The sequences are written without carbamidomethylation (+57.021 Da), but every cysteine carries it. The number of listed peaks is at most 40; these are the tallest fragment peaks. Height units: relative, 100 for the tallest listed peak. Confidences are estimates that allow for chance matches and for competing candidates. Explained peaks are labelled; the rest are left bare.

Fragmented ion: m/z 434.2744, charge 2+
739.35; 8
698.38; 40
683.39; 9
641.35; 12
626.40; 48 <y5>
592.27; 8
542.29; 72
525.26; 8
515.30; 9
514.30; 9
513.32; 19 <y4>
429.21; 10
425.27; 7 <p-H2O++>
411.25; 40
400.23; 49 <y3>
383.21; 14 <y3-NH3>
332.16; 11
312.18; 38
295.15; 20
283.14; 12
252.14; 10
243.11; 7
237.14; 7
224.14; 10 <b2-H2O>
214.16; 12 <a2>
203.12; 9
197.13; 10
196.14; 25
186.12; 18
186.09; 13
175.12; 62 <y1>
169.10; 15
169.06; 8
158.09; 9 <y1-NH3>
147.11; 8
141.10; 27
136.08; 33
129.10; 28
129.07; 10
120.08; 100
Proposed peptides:
  QIIIPQR: 0.95
Precursor error: +0.5 ppm
Protein: Lon protease homolog 2, peroxisomal (Lonp2, Q9DBN5)
Measured neutral mass: 866.534 Da
Order not fixed by the main ion series: Q1-I2, P5-Q6

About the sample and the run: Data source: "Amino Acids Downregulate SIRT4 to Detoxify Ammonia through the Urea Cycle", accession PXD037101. The sample was obtained from Mus musculus. Experimental condition: material: liver; extract: carbamyl-lysine peptide immunoenrichment. Digestion was done with trypsin. Peptides were fragmented with HCD and the spectra were recorded on Orbitrap Fusion Lumos.